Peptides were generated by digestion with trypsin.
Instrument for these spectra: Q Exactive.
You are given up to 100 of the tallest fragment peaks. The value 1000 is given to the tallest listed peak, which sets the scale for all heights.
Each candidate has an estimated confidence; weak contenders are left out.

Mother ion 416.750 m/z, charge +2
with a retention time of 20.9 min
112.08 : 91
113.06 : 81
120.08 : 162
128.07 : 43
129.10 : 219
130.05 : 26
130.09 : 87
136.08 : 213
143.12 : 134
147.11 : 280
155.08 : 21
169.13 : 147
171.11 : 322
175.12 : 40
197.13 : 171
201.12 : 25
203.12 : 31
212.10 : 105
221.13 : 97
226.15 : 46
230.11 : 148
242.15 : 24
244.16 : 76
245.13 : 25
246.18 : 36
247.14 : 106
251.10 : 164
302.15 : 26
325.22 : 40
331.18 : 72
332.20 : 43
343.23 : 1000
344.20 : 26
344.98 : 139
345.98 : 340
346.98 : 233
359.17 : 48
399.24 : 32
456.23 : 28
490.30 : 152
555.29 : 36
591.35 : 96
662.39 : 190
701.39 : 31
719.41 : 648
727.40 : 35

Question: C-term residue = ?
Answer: Lysine, symbol K.

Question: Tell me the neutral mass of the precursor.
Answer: By the relation M = (m/z − 1.00728) × 2, M is 831.485 Da.

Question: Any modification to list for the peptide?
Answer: Negative.

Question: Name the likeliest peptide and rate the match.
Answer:
  LGATFPVK (almost certain, 99%)

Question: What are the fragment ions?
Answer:
| m/z | ion |
|---|---|
| 343.23 | y3+ |
| 719.41 | y7+ |
| 171.11 | b2+ |
| 147.11 | y1+ |
| 129.10 | y1-H2O+ |
| 662.39 | y6+ |
| 197.13 | int PV |
| 120.08 | immonium F |
| 490.30 | y4+ |
| 230.11 | int GAT |
| 169.13 | int PV-CO |
| 143.12 | a2+ |
| 212.10 | int GAT-H2O |
| 591.35 | y5+ |
| 130.09 | y1-NH3+ |
| 325.22 | y3-H2O+ |
| 246.18 | y2+ |
| 701.39 | y7-H2O+ |
| 344.20 | int FPV |
| 245.13 | int FP |
| 242.15 | b3+ |